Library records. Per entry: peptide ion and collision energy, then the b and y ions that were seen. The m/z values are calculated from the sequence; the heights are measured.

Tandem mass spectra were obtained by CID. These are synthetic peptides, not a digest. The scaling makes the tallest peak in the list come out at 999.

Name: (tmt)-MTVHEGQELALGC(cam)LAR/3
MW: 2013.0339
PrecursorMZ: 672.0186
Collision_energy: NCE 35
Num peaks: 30
246.156 20 y2
349.696 130 b4^2+
359.240 20 y3
361.211 10 b1
414.218 120 b5^2+
442.729 130 b6^2+
462.258 40 b2
506.758 330 b7^2+
519.271 80 y4
561.327 180 b3
571.279 999 b8^2+
576.292 639 y5
627.821 919 b9^2+
658.835 30 y12^2+
663.340 370 b10^2+
689.376 440 y6
698.386 180 b4
719.882 400 b11^2+
727.364 40 y13^2+
748.392 110 b12^2+
760.413 539 y7
827.428 50 b5
828.408 70 b13^2+
873.497 280 y8
884.450 70 b6
920.468 40 b15^2+
1002.540 160 y9
1130.599 30 y10
1187.620 90 y11
1316.663 20 y12

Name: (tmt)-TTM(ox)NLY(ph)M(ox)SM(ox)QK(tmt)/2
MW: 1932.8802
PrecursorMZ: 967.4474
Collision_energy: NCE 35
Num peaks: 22
331.218 160 b1
376.276 330 y1
432.266 220 b2
504.334 240 y2
579.301 180 b3
651.370 90 y3
678.301 20 y8^2+
693.344 240 b4
738.402 180 y4
802.342 30 y10^2+
806.428 250 b5
885.437 999 y5
1049.458 190 b6
1128.467 210 y6
1196.493 100 b7
1241.551 130 y7
1283.525 40 b8
1355.594 260 y8
1430.560 120 b9
1502.629 100 y9
1558.619 130 b10
1603.677 90 y10

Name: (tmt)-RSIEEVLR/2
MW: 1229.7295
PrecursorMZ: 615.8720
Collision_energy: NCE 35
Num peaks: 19
175.119 95 y1
258.661 12 y4^2+
288.203 36 y2
358.219 83 b4^2+
386.271 250 b1
387.271 690 y3
422.740 297 b5^2+
472.274 357 b6^2+
473.303 83 b2
516.314 785 y4
528.816 523 b7^2+
586.387 761 b3
645.357 59 y5
715.430 690 b4
758.441 131 y6
844.473 654 b5
845.473 999 y7
943.541 250 b6
1056.625 738 b7

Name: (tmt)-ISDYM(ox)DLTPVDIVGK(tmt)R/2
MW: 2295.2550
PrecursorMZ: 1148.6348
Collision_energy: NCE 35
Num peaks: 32
343.254 13 b1
430.286 40 b2
532.377 27 y2
545.313 419 b3
556.853 27 y8^2+
589.398 81 y3
663.919 40 y10^2+
688.467 81 y4
708.377 54 b4
801.551 999 y5
855.412 40 b5
876.482 257 y13^2+
916.578 95 y6
970.439 567 b6
977.511 81 y15^2+
1015.646 40 y7
1061.579 108 b15^2+
1083.523 162 b7
1112.699 567 y8
1184.571 203 b8
1213.747 216 y9
1326.831 904 y10
1380.692 40 b10
1441.858 95 y11
1495.719 513 b11
1588.893 40 y12
1608.803 40 b12
1707.871 54 b13
1751.956 283 y13
1764.893 13 b14
1866.983 27 y14
1954.015 67 y15

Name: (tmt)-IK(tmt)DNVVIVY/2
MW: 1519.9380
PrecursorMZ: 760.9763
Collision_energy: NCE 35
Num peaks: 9
465.295 20 b4^2+
514.829 120 b5^2+
564.363 460 b6^2+
620.905 999 b7^2+
670.439 869 b8^2+
815.539 40 b3
1028.651 20 b5
1127.719 40 b6
1240.803 20 b7

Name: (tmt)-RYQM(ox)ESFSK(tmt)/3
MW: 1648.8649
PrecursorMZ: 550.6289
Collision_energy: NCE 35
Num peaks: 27
188.642 20 y1^2+
193.639 50 b1^2+
232.158 10 y2^2+
275.171 60 b2^2+
305.692 50 y3^2+
339.200 120 b3^2+
349.208 20 y4^2+
376.276 470 y1
386.271 60 b1
412.718 130 b4^2+
413.729 50 y5^2+
463.308 999 y2
477.239 450 b5^2+
520.755 240 b6^2+
594.289 180 b7^2+
610.376 480 y3
632.808 40 y8^2+
637.805 130 b8^2+
677.393 40 b3
697.408 579 y4
824.429 20 b4
826.451 120 y5
953.471 20 b5
973.486 20 y6
1040.503 10 b6
1187.572 10 b7
1264.608 20 y8

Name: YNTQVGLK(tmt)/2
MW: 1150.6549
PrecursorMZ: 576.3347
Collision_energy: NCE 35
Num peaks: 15
278.114 110 b2
376.276 659 y1
379.161 50 b3
387.258 20 y5^2+
437.782 230 y6^2+
489.360 190 y2
494.803 20 y7^2+
507.220 110 b4
546.381 999 y3
606.288 270 b5
645.450 330 y4
663.310 30 b6
773.508 50 y5
776.394 80 b7
874.556 60 y6

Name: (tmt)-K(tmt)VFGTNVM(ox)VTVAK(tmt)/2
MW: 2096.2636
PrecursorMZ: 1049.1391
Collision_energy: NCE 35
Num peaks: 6
376.276 999 y1
447.313 500 y2
587.428 999 b1
647.429 500 y4
833.565 500 b3
1204.745 500 b7

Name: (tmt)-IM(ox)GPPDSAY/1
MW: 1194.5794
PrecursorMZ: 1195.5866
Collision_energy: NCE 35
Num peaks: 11
343.254 40 b1
490.290 120 b2
547.311 100 b3
552.230 10 y5
644.364 20 b4
649.283 280 y6
706.304 40 y7
853.340 70 y8
856.444 999 b6
943.476 160 b7
1014.513 290 b8